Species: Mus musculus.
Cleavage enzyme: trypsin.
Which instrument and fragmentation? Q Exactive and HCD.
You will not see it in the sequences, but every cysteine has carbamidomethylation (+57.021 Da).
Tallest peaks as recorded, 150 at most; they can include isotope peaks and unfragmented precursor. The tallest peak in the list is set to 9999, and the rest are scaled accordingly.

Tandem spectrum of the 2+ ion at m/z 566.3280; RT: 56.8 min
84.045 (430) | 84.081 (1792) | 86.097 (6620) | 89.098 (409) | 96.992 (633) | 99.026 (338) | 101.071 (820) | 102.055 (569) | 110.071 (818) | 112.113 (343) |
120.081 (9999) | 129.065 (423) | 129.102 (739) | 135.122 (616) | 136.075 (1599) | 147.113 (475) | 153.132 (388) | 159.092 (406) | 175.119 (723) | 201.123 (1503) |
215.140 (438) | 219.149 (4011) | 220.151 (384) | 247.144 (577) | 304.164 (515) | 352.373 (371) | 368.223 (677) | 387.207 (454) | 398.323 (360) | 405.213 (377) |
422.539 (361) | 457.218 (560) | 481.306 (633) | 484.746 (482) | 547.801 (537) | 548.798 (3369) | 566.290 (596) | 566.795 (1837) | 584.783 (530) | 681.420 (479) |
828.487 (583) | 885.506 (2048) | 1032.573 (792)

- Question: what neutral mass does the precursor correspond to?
  The m/z less the proton mass (1.00728), all multiplied by 2, is 1130.641 Da.

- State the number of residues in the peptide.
  10 residues long.

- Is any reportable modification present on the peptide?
  Yes - a heavy SILAC label on K10.

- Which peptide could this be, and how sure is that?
  1. VFGFSLITNK(+6)	almost certain

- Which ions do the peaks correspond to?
  - 120.081: immonium F
- 86.097: immonium L/I
- 219.149: a2
- 885.506: y8
- 201.123: SL internal
- 1032.573: y9
- 368.223: y3
- 481.306: y4
- 135.122: y1-H2O
- 828.487: y7
- 247.144: b2
- 304.164: b3
- 681.420: y6
- 215.140: IT internal
- 153.132: y1
- 220.151: a2+i
- 405.213: GFSL internal